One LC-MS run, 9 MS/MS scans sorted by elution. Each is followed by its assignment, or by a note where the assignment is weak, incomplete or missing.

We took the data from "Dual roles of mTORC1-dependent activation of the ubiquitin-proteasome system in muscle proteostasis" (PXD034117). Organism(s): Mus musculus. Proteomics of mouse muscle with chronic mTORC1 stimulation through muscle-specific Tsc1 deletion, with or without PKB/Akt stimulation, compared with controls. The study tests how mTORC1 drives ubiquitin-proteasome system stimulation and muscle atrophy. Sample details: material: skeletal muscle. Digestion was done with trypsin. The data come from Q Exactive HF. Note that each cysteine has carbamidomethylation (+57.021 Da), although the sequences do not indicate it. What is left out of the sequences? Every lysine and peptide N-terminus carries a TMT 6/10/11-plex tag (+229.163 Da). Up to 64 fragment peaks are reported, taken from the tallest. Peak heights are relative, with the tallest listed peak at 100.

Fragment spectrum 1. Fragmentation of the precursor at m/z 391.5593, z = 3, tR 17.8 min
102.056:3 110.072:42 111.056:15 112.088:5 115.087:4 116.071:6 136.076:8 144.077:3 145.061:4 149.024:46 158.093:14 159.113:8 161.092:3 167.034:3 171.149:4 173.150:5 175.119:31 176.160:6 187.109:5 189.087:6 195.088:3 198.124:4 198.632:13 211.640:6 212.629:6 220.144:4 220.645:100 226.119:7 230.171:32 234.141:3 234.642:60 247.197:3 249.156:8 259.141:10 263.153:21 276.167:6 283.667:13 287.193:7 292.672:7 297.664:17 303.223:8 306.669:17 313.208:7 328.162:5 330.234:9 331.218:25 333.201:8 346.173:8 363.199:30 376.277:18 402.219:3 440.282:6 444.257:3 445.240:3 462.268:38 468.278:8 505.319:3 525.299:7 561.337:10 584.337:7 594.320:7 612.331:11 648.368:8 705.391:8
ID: THGSVVSTR
Estimated confidence: 99%
Mods: only the fixed ones
Elemental formula: C46[13C]4H86N15[15N]O16
Backbone bonds with an ion: 8 of 8
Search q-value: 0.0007
Peptide ends: one end was not made by the enzyme
Order not shown by the fragments: none
Ion assignments:
102.056 3 ?
110.072 42 imm. H
111.056 15 ?
112.088 5 imm. R-NH3
115.087 4 ?
116.071 6 ?
136.076 8 ?
144.077 3 ?
145.061 4 internal GS
149.024 46 ?
158.093 14 y1-NH3
159.113 8 internal SV-CO
161.092 3 internal ST-CO
167.034 3 ?
171.149 4 ?
173.150 5 ?
175.119 31 y1
176.160 6 ?
187.109 5 internal SV
189.087 6 internal ST
195.088 3 internal HG
198.124 4 ?
198.632 13 ?
211.640 6 ?
212.629 6 ?
220.144 4 ?
220.645 100 ?
226.119 7 ?
230.171 32 intact tag
234.141 3 ?
234.642 60 b2 2+
247.197 3 ?
249.156 8 ?
259.141 10 y2-NH3
263.153 21 b3 2+
276.167 6 y2
283.667 13 ?
287.193 7 ?
292.672 7 ?
297.664 17 b4-H2O 2+
303.223 8 a1
306.669 17 b4 2+
313.208 7 ?
328.162 5 ?
330.234 9 ?
331.218 25 b1
333.201 8 ?
346.173 8 y3-NH3
363.199 30 y3
376.277 18 ?
402.219 3 ?
440.282 6 a2
444.257 3 y4-H2O
445.240 3 y4-NH3
462.268 38 y4
468.278 8 b2
505.319 3 ?
525.299 7 b3
561.337 10 y5
584.337 7 a4
594.320 7 b4-H2O
612.331 11 b4
648.368 8 y6
705.391 8 y7

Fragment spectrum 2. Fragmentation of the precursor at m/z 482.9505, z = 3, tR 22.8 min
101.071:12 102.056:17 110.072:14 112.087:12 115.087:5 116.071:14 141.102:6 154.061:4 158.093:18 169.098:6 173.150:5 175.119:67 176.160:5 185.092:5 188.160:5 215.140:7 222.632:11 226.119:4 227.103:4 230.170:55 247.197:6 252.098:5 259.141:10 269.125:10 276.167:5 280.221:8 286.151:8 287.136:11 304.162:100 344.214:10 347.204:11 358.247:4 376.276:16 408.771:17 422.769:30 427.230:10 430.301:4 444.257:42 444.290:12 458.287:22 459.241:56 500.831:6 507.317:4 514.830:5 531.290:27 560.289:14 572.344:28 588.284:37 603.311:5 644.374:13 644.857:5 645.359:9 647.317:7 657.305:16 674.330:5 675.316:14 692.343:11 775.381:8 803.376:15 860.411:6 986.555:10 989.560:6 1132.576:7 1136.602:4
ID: KAGEALN[+0.9840]ER
Estimated confidence: 99%
Mods: deamidation on N7
Elemental formula: C56[13C]8H109N15[15N]2O20
Backbone bonds with an ion: 7 of 8
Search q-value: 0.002
Order not shown by the fragments: A2-G3
Ion assignments:
101.071 12 ?
102.056 17 imm. E
110.072 14 ?
112.087 12 imm. R-NH3
115.087 5 ?
116.071 14 ?
141.102 6 ?
154.061 4 ?
158.093 18 y1-NH3
169.098 6 ?
173.150 5 ?
175.119 67 y1
176.160 5 ?
185.092 5 ?
188.160 5 ?
215.140 7 ?
222.632 11 ?
226.119 4 ?
227.103 4 ?
230.170 55 intact tag
247.197 6 ?
252.098 5 ?
259.141 10 ?
269.125 10 ?
276.167 5 ?
280.221 8 ?
286.151 8 y2-H2O
287.136 11 y2-NH3
304.162 100 y2
344.214 10 ?
347.204 11 ?
358.247 4 b3 2+
376.276 16 ?
408.771 17 ?
422.769 30 b4 2+
427.230 10 ?
430.301 4 ?
444.257 42 ?
444.290 12 ?
458.287 22 b5 2+
459.241 56 ?
500.831 6 ?
507.317 4 ?
514.830 5 b6 2+
531.290 27 ?
560.289 14 ?
572.344 28 b7 2+
588.284 37 ?
603.311 5 y5
644.374 13 ?
644.857 5 ?
645.359 9 ?
647.317 7 ?
657.305 16 ?
674.330 5 ?
675.316 14 ?
692.343 11 ?
775.381 8 ?
803.376 15 ?
860.411 6 y8
986.555 10 ?
989.560 6 ?
1132.576 7 ?
1136.602 4 ?

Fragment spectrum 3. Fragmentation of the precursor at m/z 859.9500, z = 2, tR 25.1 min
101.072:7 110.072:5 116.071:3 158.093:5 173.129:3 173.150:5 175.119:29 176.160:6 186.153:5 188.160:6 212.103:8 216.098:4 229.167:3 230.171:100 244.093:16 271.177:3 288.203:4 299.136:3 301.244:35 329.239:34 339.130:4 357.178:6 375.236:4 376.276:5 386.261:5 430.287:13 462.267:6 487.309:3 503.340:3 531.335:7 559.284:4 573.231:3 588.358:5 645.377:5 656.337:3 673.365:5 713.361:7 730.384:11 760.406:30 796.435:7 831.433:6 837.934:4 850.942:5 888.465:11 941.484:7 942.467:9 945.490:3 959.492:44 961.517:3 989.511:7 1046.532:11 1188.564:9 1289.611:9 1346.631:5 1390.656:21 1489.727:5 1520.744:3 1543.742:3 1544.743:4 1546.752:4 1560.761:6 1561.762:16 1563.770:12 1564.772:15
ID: VTTGGN[+0.9840]QTGPNSSIR
Estimated confidence: 99%
Mods: deamidation on N6
Elemental formula: C67[13C]4H120N21[15N]O27
Backbone bonds with an ion: 13 of 14
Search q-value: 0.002
Order not shown by the fragments: P10-N11
Ion assignments:
101.072 7 imm. Q
110.072 5 ?
116.071 3 ?
158.093 5 y1-NH3
173.129 3 ?
173.150 5 ?
175.119 29 y1
176.160 6 ?
186.153 5 ?
188.160 6 ?
212.103 8 internal PN
216.098 4 internal TGG
229.167 3 ?
230.171 100 intact tag
244.093 16 internal N[+0.9840]Q
271.177 3 y2-NH3
288.203 4 y2
299.136 3 internal PNS
301.244 35 a1
329.239 34 b1
339.130 4 ?
357.178 6 ?
375.236 4 y3
376.276 5 ?
386.261 5 ?
430.287 13 b2
462.267 6 y4
487.309 3 ?
503.340 3 a3
531.335 7 b3
559.284 4 y5-NH3
573.231 3 ?
588.358 5 b4
645.377 5 b5
656.337 3 y6-NH3
673.365 5 y6
713.361 7 y7-NH3
730.384 11 y7
760.406 30 b6
796.435 7 ?
831.433 6 y8
837.934 4 ?
850.942 5 parent-H2O 2+
888.465 11 b7
941.484 7 y9-H2O
942.467 9 y9-NH3
945.490 3 ?
959.492 44 y9
961.517 3 a8
989.511 7 b8
1046.532 11 b9
1188.564 9 y12
1289.611 9 y13
1346.631 5 ?
1390.656 21 y14
1489.727 5 ?
1520.744 3 ?
1543.742 3 ?
1544.743 4 ?
1546.752 4 ?
1560.761 6 ?
1561.762 16 ?
1563.770 12 ?
1564.772 15 ?

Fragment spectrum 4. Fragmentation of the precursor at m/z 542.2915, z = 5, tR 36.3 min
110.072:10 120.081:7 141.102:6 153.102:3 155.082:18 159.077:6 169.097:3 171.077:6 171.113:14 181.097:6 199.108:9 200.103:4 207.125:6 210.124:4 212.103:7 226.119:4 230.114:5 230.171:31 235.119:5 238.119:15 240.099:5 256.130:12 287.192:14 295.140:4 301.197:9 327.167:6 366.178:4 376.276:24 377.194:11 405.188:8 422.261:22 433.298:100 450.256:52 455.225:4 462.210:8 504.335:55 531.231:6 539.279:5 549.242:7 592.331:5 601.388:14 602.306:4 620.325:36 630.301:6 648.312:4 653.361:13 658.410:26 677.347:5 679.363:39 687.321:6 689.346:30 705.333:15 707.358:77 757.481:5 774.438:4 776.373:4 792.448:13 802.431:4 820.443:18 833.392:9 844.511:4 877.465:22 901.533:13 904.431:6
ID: GYP[+15.9949]GSIGPTGAAGAP[+15.9949]GPHGSVGPAGK
Estimated confidence: 65%
Ion assignments:
110.072 10 imm. H
120.081 7 ?
141.102 6 internal PA-CO
153.102 3 ?
155.082 18 internal GP
159.077 6 internal TG
169.097 3 internal PA
171.077 6 internal P[+15.9949]G
171.113 14 internal IG
181.097 6 internal PT-H2O
199.108 9 internal PT
200.103 4 internal GAA
207.125 6 internal PH-CO
210.124 4 ?
212.103 7 internal TGA-H2O
226.119 4 internal GPA
230.114 5 internal TGA
230.171 31 intact tag
235.119 5 internal PH
238.119 15 internal GPT-H2O
240.099 5 ?
256.130 12 internal GPT
287.192 14 b1
295.140 4 ?
301.197 9 y4 2+
327.167 6 internal PTGA
366.178 4 ?
376.276 24 y1
377.194 11 ?
405.188 8 internal P[+15.9949]GPH
422.261 22 a2
433.298 100 y2
450.256 52 b2
455.225 4 internal PTGAAG
462.210 8 internal P[+15.9949]GPHG
504.335 55 y3
531.231 6 ?
539.279 5 ?
549.242 7 internal P[+15.9949]GPHGS
592.331 5 a4
601.388 14 y4
602.306 4 ?
620.325 36 b4
630.301 6 ?
648.312 4 ?
653.361 13 y12 2+
658.410 26 y5
677.347 5 ?
679.363 39 a5
687.321 6 ?
689.346 30 b5-H2O
705.333 15 ?
707.358 77 b5
757.481 5 y6
774.438 4 ?
776.373 4 ?
792.448 13 a6
802.431 4 b6-H2O
820.443 18 b6
833.392 9 ?
844.511 4 y7
877.465 22 b7
901.533 13 y8
904.431 6 ?

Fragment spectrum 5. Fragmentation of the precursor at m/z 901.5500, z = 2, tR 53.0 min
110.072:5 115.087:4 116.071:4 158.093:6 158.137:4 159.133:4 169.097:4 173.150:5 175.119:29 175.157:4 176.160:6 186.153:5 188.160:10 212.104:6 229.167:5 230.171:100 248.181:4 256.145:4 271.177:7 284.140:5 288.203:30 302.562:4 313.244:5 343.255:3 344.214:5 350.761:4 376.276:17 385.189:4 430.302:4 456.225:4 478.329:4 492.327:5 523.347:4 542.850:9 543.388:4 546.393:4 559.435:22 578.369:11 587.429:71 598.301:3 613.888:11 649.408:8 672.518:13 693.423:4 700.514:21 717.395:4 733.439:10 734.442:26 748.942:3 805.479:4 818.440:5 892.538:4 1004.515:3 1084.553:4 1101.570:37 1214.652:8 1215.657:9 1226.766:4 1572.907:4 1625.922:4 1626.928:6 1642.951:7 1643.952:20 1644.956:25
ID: KIPWTAAASELR selected as M+1
Estimated confidence: 99%
Mods: only the fixed ones
Elemental formula: C77[13C]8H139N19[15N]2O21
Backbone bonds with an ion: 10 of 11
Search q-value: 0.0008
Order not shown by the fragments: S9-E10
Ion assignments:
110.072 5 ?
115.087 4 ?
116.071 4 ?
158.093 6 y1-NH3
158.137 4 ?
159.133 4 ?
169.097 4 ?
173.150 5 ?
175.119 29 y1
175.157 4 ?
176.160 6 ?
186.153 5 ?
188.160 10 ?
212.104 6 ?
229.167 5 ?
230.171 100 intact tag
248.181 4 ?
256.145 4 internal PW-CO
271.177 7 y2-NH3
284.140 5 internal PW
288.203 30 y2
302.562 4 ?
313.244 5 ?
343.255 3 ?
344.214 5 ?
350.761 4 ?
376.276 17 ?
385.189 4 internal PWT
430.302 4 ?
456.225 4 internal PWTA
478.329 4 ?
492.327 5 ?
523.347 4 ?
542.850 9 ?
543.388 4 ?
546.393 4 ?
559.435 22 a1
578.369 11 b6 2+
587.429 71 b1
598.301 3 internal PWTAAA
613.888 11 b7 2+
649.408 8 b8 2+
672.518 13 a2
693.423 4 ?
700.514 21 b2
717.395 4 y7
733.439 10 ?
734.442 26 ?
748.942 3 ?
805.479 4 b11-NH3 2+
818.440 5 y8
892.538 4 ?
1004.515 3 y9
1084.553 4 y10-NH3
1101.570 37 y10
1214.652 8 y11
1215.657 9 y11 isotope
1226.766 4 b7
1572.907 4 ?
1625.922 4 ?
1626.928 6 ?
1642.951 7 ?
1643.952 20 ?
1644.956 25 ?

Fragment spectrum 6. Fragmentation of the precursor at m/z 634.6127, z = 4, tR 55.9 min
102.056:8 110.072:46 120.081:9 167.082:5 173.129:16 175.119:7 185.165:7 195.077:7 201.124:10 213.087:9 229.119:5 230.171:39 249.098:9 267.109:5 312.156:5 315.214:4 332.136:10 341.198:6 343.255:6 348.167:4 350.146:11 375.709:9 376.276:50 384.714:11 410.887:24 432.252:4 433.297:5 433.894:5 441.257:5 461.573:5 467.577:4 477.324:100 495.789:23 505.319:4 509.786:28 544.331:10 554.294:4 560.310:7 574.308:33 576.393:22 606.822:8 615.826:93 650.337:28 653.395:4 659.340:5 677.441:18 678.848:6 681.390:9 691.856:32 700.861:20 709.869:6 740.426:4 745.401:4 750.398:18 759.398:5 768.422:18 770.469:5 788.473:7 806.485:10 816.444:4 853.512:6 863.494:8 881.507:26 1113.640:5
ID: LSGGHSLHET[-18.0106]STVLVETVTK
Estimated confidence: 70%
Could also be: LSGGHSLHETS[-18.0106]TVLVETVTK (prob. 15%)
These differ only in where the modification sits.
Ion assignments for the first candidate:
102.056 8 imm. E
110.072 46 imm. H
120.081 9 ?
167.082 5 ?
173.129 16 internal SL-CO
175.119 7 ?
185.165 7 ?
195.077 7 internal ET[-18.0106]-H2O
201.124 10 internal SL
213.087 9 internal ET[-18.0106]
229.119 5 internal VE
230.171 39 intact tag
249.098 9 internal HE-H2O
267.109 5 internal HE
312.156 5 ?
315.214 4 ?
332.136 10 internal HET[-18.0106]-H2O
341.198 6 b5 2+
343.255 6 b1
348.167 4 ?
350.146 11 internal HET[-18.0106]
375.709 9 b6-H2O 2+
376.276 50 y1
384.714 11 b6 2+
410.887 24 b10 3+
432.252 4 b7-H2O 2+
433.297 5 ?
433.894 5 ?
441.257 5 b7 2+
461.573 5 ?
467.577 4 ?
477.324 100 y2
495.789 23 ?
505.319 4 ?
509.786 28 b8 2+
544.331 10 b4
554.294 4 ?
560.310 7 ?
574.308 33 b9 2+
576.393 22 y3
606.822 8 b10-H2O 2+
615.826 93 b10 2+
650.337 28 b11-H2O 2+
653.395 4 y10 2+
659.340 5 b11 2+
677.441 18 y4
678.848 6 ?
681.390 9 b5
691.856 32 ?
700.861 20 b12-H2O 2+
709.869 6 b12 2+
740.426 4 a6
745.401 4 ?
750.398 18 ?
759.398 5 b13 2+
768.422 18 b6
770.469 5 ?
788.473 7 y5-H2O
806.485 10 y5
816.444 4 ?
853.512 6 a7
863.494 8 b7-H2O
881.507 26 b7
1113.640 5 ?

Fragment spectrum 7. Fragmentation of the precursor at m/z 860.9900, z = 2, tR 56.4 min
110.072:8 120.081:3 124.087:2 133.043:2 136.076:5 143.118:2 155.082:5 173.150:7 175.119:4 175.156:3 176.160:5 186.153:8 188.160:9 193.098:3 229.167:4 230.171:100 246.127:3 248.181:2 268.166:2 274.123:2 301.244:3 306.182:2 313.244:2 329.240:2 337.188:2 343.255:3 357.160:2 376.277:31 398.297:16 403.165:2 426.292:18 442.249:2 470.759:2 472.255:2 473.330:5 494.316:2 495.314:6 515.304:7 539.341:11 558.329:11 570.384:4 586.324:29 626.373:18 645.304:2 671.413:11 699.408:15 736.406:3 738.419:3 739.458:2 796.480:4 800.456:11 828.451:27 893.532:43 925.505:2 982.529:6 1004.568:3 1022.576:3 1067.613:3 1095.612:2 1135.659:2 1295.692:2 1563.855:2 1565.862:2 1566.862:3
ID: PVCLEPGISYK
Estimated confidence: 99%
Mods: only the fixed ones
Elemental formula: C73[13C]8H131N15[15N]2O21S
Backbone bonds with an ion: 9 of 10
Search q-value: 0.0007
Order not shown by the fragments: P1-V2
Ion assignments:
110.072 8 ?
120.081 3 ?
124.087 2 ?
133.043 2 imm. C(cam)
136.076 5 imm. Y
143.118 2 ?
155.082 5 internal PG
173.150 7 ?
175.119 4 ?
175.156 3 ?
176.160 5 ?
186.153 8 ?
188.160 9 ?
193.098 3 ?
229.167 4 ?
230.171 100 intact tag
246.127 3 internal CL-CO
248.181 2 ?
268.166 2 internal PGI
274.123 2 internal CL
301.244 3 ?
306.182 2 ?
313.244 2 ?
329.240 2 ?
337.188 2 ?
343.255 3 ?
357.160 2 ?
376.277 31 y1
398.297 16 a2
403.165 2 internal CLE
426.292 18 b2
442.249 2 ?
470.759 2 ?
472.255 2 ?
473.330 5 ?
494.316 2 ?
495.314 6 ?
515.304 7 ?
539.341 11 y2
558.329 11 a3
570.384 4 ?
586.324 29 b3
626.373 18 y3
645.304 2 ?
671.413 11 a4
699.408 15 b4
736.406 3 ?
738.419 3 ?
739.458 2 y4
796.480 4 y5
800.456 11 a5
828.451 27 b5
893.532 43 y6
925.505 2 b6
982.529 6 b7
1004.568 3 y7-H2O
1022.576 3 y7
1067.613 3 a8
1095.612 2 b8
1135.659 2 y8
1295.692 2 y9
1563.855 2 ?
1565.862 2 ?
1566.862 3 ?

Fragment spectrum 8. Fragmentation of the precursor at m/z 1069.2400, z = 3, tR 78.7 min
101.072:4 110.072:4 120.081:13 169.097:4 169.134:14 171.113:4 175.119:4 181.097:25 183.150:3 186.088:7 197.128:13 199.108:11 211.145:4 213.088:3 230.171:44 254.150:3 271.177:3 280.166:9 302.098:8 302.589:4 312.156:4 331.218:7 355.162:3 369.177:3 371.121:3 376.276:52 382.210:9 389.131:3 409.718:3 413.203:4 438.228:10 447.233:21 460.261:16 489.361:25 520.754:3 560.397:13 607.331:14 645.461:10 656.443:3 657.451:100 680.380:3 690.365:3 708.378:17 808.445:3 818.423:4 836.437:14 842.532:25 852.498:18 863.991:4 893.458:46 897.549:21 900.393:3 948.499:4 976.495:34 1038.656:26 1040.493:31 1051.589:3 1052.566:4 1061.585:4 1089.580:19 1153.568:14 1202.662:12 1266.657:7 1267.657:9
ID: TEFTQGM[+15.9949]ILPTVN[+0.9840]GESVDPVGQPALK selected as M+2
Estimated confidence: 90%
Mods: oxidation on M7 and deamidation on N13
Elemental formula: C136[13C]8H233N31[15N]2O46S
Backbone bonds with an ion: 15 of 25
Order not shown by the fragments: P10-D18, P19-V20, G21-Q22
Ion assignments:
101.072 4 imm. Q
110.072 4 ?
120.081 13 imm. F
169.097 4 internal PA
169.134 14 internal PV-CO
171.113 4 internal PT-CO
175.119 4 ?
181.097 25 internal PT-H2O
183.150 3 internal LP-CO
186.088 7 internal QG
197.128 13 internal PV
199.108 11 internal PT
211.145 4 internal LP
213.088 3 internal DP
230.171 44 intact tag
254.150 3 internal PVG
271.177 3 ?
280.166 9 ?
302.098 8 internal N[+0.9840]GE
302.589 4 ?
312.156 4 internal VDP
331.218 7 b1
355.162 3 ?
369.177 3 internal DPVG
371.121 3 ?
376.276 52 y1
382.210 9 internal PVGQ
389.131 3 internal N[+0.9840]GES
409.718 3 ?
413.203 4 internal PTVN[+0.9840]
438.228 10 ?
447.233 21 ?
460.261 16 b2
489.361 25 y2
520.754 3 ?
560.397 13 y3
607.331 14 b3
645.461 10 ?
656.443 3 ?
657.451 100 y4
680.380 3 a4
690.365 3 b4-H2O
708.378 17 b4
808.445 3 a5
818.423 4 b5-H2O
836.437 14 b5
842.532 25 y6
852.498 18 ?
863.991 4 ?
893.458 46 b6
897.549 21 ?
900.393 3 ?
948.499 4 ?
976.495 34 b7-CH4SO
1038.656 26 y8
1040.493 31 b7
1051.589 3 ?
1052.566 4 ?
1061.585 4 ?
1089.580 19 b8-CH4SO
1153.568 14 b8
1202.662 12 b9-CH4SO
1266.657 7 b9
1267.657 9 b9 isotope

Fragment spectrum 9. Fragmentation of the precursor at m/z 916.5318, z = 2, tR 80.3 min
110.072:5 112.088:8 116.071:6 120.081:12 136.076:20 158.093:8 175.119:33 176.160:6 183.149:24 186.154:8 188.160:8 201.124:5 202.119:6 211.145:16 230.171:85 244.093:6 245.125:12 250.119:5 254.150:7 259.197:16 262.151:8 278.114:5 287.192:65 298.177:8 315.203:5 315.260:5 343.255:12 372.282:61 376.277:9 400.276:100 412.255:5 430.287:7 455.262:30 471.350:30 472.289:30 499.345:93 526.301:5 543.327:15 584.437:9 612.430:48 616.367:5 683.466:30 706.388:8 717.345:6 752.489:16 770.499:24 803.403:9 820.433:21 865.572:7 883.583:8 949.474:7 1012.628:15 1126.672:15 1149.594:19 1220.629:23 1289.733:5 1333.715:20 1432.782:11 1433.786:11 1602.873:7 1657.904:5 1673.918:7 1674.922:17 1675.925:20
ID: GLVIASLENYAPLSR
Estimated confidence: 99%
Mods: only the fixed ones
Elemental formula: C80[13C]4H139N20[15N]O24
Backbone bonds with an ion: 13 of 14
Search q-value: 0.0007
Peptide ends: one end was not made by the enzyme
Order not shown by the fragments: P12-L13
Ion assignments:
110.072 5 ?
112.088 8 imm. R-NH3
116.071 6 ?
120.081 12 ?
136.076 20 imm. Y
158.093 8 y1-NH3
175.119 33 y1
176.160 6 ?
183.149 24 internal PL-CO
186.154 8 ?
188.160 8 ?
201.124 5 internal SL
202.119 6 ?
211.145 16 internal PL
230.171 85 intact tag
244.093 6 internal EN
245.125 12 y2-NH3
250.119 5 internal NY-CO
254.150 7 ?
259.197 16 a1
262.151 8 y2
278.114 5 internal NY
287.192 65 b1
298.177 8 internal PLS
315.203 5 ?
315.260 5 ?
343.255 12 ?
372.282 61 a2
376.277 9 ?
400.276 100 b2
412.255 5 ?
430.287 7 ?
455.262 30 y4-NH3
471.350 30 a3
472.289 30 y4
499.345 93 b3
526.301 5 y5-NH3
543.327 15 y5
584.437 9 a4
612.430 48 b4
616.367 5 ?
683.466 30 b5
706.388 8 y6
717.345 6 ?
752.489 16 b6-H2O
770.499 24 b6
803.403 9 y7-NH3
820.433 21 y7
865.572 7 b7-H2O
883.583 8 b7
949.474 7 y8
1012.628 15 b8
1126.672 15 b9
1149.594 19 y10
1220.629 23 y11
1289.733 5 b10
1333.715 20 y12
1432.782 11 y13
1433.786 11 y13 isotope
1602.873 7 ?
1657.904 5 ?
1673.918 7 ?
1674.922 17 ?
1675.925 20 ?